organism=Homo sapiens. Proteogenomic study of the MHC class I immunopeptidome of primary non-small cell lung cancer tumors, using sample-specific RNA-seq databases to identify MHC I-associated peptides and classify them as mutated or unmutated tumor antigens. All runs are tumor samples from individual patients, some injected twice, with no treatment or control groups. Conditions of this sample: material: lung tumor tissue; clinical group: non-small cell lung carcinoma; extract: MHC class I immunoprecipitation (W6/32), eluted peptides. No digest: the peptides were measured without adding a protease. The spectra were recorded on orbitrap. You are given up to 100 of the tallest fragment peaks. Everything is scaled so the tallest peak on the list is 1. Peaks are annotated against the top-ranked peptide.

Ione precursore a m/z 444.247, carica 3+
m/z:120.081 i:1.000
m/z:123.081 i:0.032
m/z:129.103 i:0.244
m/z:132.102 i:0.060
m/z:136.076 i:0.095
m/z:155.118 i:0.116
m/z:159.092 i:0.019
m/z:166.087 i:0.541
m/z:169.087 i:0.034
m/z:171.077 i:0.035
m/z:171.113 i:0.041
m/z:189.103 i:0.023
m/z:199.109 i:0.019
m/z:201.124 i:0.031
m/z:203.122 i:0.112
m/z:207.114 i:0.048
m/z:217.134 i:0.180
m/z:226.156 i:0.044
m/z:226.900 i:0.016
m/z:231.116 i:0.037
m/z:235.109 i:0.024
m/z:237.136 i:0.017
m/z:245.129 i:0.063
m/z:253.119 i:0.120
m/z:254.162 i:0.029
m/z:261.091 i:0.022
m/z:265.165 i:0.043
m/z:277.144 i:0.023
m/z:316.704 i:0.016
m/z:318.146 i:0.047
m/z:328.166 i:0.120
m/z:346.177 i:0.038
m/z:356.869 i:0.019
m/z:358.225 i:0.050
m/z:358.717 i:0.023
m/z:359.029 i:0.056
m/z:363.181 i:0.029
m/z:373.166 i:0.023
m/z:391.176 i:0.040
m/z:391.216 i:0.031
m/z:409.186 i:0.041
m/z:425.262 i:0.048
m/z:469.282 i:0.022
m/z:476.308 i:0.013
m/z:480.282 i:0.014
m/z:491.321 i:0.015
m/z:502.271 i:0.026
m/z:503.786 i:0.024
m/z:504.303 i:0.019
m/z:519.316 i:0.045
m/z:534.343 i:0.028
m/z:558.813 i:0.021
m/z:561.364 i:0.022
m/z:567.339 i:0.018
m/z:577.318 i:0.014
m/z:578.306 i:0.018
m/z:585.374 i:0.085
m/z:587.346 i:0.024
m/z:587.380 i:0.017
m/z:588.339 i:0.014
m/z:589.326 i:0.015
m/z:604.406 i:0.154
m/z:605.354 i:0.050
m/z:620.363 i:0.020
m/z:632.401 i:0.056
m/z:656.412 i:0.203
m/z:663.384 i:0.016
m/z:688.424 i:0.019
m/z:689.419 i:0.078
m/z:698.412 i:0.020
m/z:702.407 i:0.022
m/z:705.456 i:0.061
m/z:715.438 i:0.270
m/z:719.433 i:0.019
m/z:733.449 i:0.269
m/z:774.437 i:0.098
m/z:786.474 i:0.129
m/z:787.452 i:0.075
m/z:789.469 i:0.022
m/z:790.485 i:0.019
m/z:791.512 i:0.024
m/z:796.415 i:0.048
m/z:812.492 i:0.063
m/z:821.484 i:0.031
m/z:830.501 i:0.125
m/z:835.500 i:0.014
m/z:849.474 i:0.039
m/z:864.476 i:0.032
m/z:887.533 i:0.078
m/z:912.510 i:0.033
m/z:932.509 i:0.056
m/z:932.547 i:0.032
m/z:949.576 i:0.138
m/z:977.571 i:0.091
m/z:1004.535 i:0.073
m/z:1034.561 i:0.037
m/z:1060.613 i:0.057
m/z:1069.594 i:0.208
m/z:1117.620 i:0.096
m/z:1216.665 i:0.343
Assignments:
| m/z | ion |
|---|---|
| 166.087 | y1 +F |
| 253.119 | y2 +S |
| 226.156 | b2 +KP |
| 519.316 | b4 +RH |
| 632.401 | b5 +I |
| 316.704 | b5²⁺ |
| 733.449 | b6 +T |
| 830.501 | b7 +P |
| 977.571 | b8 +F |
| 235.109 | y2-H2O |
| 715.438 | b6-H2O |
| 358.225 | b6-H2O²⁺ |
| 358.717 | b6-NH3²⁺ |
| 812.492 | b7-H2O |
| 480.282 | b8-H2O²⁺ |
| 1060.613 | b9-H2O |
| 491.321 | a4 |
| 604.406 | a5 |
| 705.456 | a6 |
| 949.576 | a8 |
| 328.166 | internal TPF-H2O |
| 346.177 | internal TPF |
| 504.303 | internal PRHI |
| 605.354 | internal PRHIT |
| 702.407 | internal PRHITP |
| 120.081 | immonium F |
Matches:
  KPRHITPFTSF - 99%
PTMs: none | Calculated monoisotopic mass: 1329.7194 Da | Matched intensity: 47% | Cleavages seen: 8 of 10 | Source protein: Serine/threonine-protein kinase mTOR (MTOR, P42345) | Location: 309-319